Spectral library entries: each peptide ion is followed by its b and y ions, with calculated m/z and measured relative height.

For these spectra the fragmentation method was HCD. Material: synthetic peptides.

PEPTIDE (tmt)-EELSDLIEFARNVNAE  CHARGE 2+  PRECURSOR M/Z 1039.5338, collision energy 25
333.140 50 y3
359.213 300 b1
488.255 340 b2
546.252 40 y5
601.339 220 b3
688.371 100 b4
702.353 130 y6
766.912 200 b11 2+
773.390 120 y7
803.398 999 b5
823.933 110 b12 2+
873.467 320 b13 2+
916.482 170 b6
920.458 330 y8
930.489 370 b14 2+
966.007 689 b15 2+
1029.567 330 b7
1158.609 170 b8
1162.585 100 y10
1275.669 340 y11
1305.678 30 b9
1376.715 30 b10
1477.728 30 y13
1590.812 30 y14

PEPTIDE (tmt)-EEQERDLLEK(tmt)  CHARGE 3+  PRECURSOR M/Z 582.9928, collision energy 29
309.705 51 y3 2+
359.213 166 b1
376.276 474 y1
451.232 307 b5 2+
488.255 307 b2
501.811 563 y6 2+
505.318 602 y2
508.746 999 b6 2+
565.288 230 b7 2+
616.314 102 b3
618.402 423 y3
621.830 218 b8 2+
630.361 628 y8 2+
686.351 551 b9 2+
694.883 333 y9 2+
731.486 371 y4
745.357 359 b4
846.513 218 y5

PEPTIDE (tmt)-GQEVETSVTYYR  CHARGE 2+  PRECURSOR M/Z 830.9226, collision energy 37
175.119 999 y1
287.192 430 b1
338.182 170 y2
415.250 430 b2
501.246 170 y3
544.293 989 b3
602.293 160 y4
643.361 599 b4
701.362 100 y5
772.404 699 b5
788.394 160 y6
873.452 370 b6
889.441 490 y7
960.484 529 b7
1018.484 280 y8
1059.552 270 b8
1117.552 400 y9
1160.600 260 b9
1246.595 170 y10
1323.663 50 b10
1374.654 100 y11
1486.726 260 b11

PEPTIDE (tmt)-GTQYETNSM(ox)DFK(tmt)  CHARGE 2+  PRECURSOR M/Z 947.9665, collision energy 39
287.192 190 b1
376.276 390 y1
388.239 260 b2
516.298 490 b3
523.344 999 y2
638.371 200 y3
679.361 280 b4
808.404 539 b5
872.439 20 y5
909.452 200 b6
1023.494 260 b7
1110.526 80 b8

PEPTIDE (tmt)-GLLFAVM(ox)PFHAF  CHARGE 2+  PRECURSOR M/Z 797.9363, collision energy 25
374.182 330 y3
400.276 130 b2
513.360 100 b3
618.303 320 y5
660.428 130 b4
679.878 809 b10 2+
715.397 999 b11 2+
731.465 90 b5
830.534 240 b6
977.569 270 b7
1221.690 150 b9

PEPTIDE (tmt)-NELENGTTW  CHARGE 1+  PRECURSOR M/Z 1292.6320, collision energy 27
306.145 30 y2
344.213 150 b1
473.256 460 b2
586.340 519 b3
715.382 949 b4
820.384 20 y7
829.425 709 b5
886.447 450 b6
987.494 999 b7
1088.542 979 b8

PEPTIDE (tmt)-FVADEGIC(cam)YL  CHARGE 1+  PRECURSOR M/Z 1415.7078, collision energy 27
377.239 310 b1
455.196 70 y3
476.307 519 b2
547.344 400 b3
662.371 999 b4
791.414 519 b5
848.435 420 b6
961.519 669 b7
1039.476 20 y9
1121.550 240 b8
1284.613 70 b9

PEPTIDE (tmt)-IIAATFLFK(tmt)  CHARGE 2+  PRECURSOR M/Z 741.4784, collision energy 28
343.254 999 b1
376.276 410 y1
456.338 599 b2
523.344 470 y2
527.375 500 b3
598.413 410 b4
636.428 260 y3
699.460 330 b5
783.497 350 y4
846.529 230 b6
884.544 380 y5
955.581 390 y6
959.613 290 b7
1026.619 569 y7
1106.681 170 b8
1139.703 739 y8

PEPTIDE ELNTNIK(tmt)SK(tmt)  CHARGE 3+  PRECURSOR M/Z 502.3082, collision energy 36
243.134 74 b2
357.177 37 b3
376.276 500 y1
410.786 999 y3 2+
463.308 518 y2
467.328 629 y4 2+
524.350 684 y5 2+
565.324 19 b8 2+
574.874 481 y6 2+
631.895 851 y7 2+
820.566 37 y3

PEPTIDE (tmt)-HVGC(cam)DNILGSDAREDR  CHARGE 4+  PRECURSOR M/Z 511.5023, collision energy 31
175.119 170 y1
184.118 20 b1 2+
233.652 20 b2 2+
262.163 70 b3 2+
290.146 60 y2
323.667 500 y5 2+
342.178 60 b4 2+
367.229 260 b1
399.692 260 b5 2+
424.696 20 y7 2+
453.207 460 y8 2+
456.713 500 b6 2+
466.298 70 b2
509.749 999 y9 2+
513.255 150 b7 2+
523.319 90 b3
566.291 220 y10 2+
569.797 20 b8 2+
623.313 170 y11 2+
646.327 20 y5
680.826 120 y12 2+
760.842 50 y13 2+
761.354 40 y6
789.352 80 y14 2+
798.377 60 b5
912.419 130 b6
1025.504 30 b7

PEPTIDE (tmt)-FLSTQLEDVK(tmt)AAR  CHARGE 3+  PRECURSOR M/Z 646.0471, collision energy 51
175.119 799 y1
246.156 130 y2
317.193 160 y3
337.729 20 y4 2+
377.239 999 b1
387.263 200 y5 2+
444.777 20 y6 2+
490.323 470 b2
577.355 330 b3
674.451 30 y4
678.402 110 b4
773.519 130 y5
806.461 110 b5
888.546 30 y6
919.545 20 b6
1017.589 30 y7
1048.588 10 b7
1130.673 30 y8
1163.615 40 b8

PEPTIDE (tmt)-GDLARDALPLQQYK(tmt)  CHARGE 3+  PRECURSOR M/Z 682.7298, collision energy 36
371.724 166 b5 2+
376.276 916 y1
402.219 749 b2
429.238 833 b6 2+
464.756 333 b7 2+
503.300 250 y6 2+
515.303 166 b3
521.298 500 b8 2+
539.339 916 y2
569.825 416 b9 2+
586.340 250 b4
626.367 333 b10 2+
667.398 749 y3
690.396 500 b11 2+
754.425 416 b12 2+
795.456 583 y4
822.985 666 y12 2+
835.957 166 b13 2+
857.468 166 b6
908.540 250 y5
928.505 166 b7
1005.593 999 y6
1041.589 500 b8
1189.714 166 y8
1251.726 166 b10
1379.784 166 b11

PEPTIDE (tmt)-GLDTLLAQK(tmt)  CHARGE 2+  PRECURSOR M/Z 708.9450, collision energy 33
287.192 130 b1
376.276 400 y1
400.276 170 b2
401.273 20 y5 2+
504.334 390 y2
515.303 999 b3
575.371 480 y3
616.350 210 b4
688.456 330 y4
729.434 350 b5
801.540 120 y5
842.518 310 b6
902.587 519 y6
913.556 170 b7
1017.614 110 y7
1041.614 110 b8
1130.698 30 y8